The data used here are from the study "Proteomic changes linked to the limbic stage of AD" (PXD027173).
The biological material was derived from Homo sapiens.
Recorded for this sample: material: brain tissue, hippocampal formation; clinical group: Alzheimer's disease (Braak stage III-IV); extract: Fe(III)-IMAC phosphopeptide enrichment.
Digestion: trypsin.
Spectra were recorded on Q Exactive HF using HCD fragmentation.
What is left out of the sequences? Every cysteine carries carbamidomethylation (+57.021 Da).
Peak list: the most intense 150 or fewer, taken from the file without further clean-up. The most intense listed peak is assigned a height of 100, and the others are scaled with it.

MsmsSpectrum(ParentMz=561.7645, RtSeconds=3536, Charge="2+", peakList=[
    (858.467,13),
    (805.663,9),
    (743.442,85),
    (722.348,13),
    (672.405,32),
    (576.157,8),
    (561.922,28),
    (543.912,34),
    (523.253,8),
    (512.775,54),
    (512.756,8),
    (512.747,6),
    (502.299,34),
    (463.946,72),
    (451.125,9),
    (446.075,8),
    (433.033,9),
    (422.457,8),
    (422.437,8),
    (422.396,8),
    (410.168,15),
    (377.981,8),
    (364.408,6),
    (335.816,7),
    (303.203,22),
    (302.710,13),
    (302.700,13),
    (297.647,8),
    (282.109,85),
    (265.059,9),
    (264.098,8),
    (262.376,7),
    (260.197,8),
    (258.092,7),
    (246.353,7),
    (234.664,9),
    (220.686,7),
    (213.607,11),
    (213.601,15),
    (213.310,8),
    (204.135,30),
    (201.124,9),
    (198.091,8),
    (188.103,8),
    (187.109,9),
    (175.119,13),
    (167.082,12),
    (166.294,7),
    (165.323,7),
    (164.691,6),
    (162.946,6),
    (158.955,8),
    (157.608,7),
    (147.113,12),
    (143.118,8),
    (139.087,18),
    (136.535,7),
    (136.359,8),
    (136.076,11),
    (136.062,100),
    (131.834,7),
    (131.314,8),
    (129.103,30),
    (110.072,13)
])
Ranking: {"S(+79.97)PDAGLGAAVGK": "very strong, 99%"}
Cleavages seen: 7 of 11; Specificity: one end was not made by the enzyme
Matched peaks:
  147.113 y1
  204.135 y2
  303.203 y3
  502.299 y6
  672.405 y8
  743.442 y9
  858.467 y10
  265.059 b2
  451.125 b4
  129.103 y1-H2O
  187.109 y2-NH3
  167.082 b2-H3PO4
  282.109 b3-H3PO4
  410.168 b5-H3PO4
  523.253 b6-H3PO4
  722.348 b9-H3PO4
  512.775 precursor-H3PO4 2+